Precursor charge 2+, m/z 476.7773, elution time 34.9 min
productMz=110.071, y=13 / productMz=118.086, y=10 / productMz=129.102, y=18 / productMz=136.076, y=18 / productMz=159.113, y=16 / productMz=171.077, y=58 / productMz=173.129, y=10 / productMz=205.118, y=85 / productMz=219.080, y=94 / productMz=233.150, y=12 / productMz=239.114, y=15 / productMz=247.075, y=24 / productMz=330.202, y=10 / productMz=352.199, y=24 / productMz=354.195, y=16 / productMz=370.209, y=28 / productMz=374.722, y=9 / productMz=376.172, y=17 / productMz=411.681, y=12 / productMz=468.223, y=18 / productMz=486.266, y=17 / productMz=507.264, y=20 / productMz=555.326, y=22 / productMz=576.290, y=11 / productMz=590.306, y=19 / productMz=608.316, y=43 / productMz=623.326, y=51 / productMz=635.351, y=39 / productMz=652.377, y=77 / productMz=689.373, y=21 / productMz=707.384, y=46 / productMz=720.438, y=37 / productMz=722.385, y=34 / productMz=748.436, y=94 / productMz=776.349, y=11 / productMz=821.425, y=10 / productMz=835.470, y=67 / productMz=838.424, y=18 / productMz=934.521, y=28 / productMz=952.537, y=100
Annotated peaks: 748.44 (b7); 205.12 (y2); 835.47 (b8); 635.35 (b6); 720.44 (a7); 136.08 (Y immonium); 118.09 (y1); 374.72 (b7^2)
Candidate: KKYSGALSV
Confidence in the match: very likely, 90%
Modified residues: none | Formula: C43H73N11O13 | Error: +1.2 ppm | Share of listed intensity explained: 28% | Bonds covered: 3 of 8 | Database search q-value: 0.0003 | Species: Homo sapiens | Measured neutral mass: 951.540 Da | Order taken from the database: K1-A6
Probable co-eluting peptide: DMVTHHTL (2+, m/z 477.23): 233.15 (y2); 247.08 (b2); 370.21 (y3); 507.26 (y4); 608.32 (y5); 707.38 (y6); 838.42 (y7)

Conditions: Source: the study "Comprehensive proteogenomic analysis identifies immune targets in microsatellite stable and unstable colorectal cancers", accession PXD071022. The sample material stems from Homo sapiens. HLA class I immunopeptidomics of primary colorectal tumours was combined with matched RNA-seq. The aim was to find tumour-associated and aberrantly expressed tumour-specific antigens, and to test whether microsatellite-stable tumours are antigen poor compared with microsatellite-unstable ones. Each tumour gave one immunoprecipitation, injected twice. Recorded for this sample: material: primary tumor tissue (colon); clinical group: colorectal adenocarcinoma; extract: HLA class I peptides (W6/32 immunoprecipitation). These peptides were analyzed without prior protease digestion. Source instrument: Orbitrap Ascend.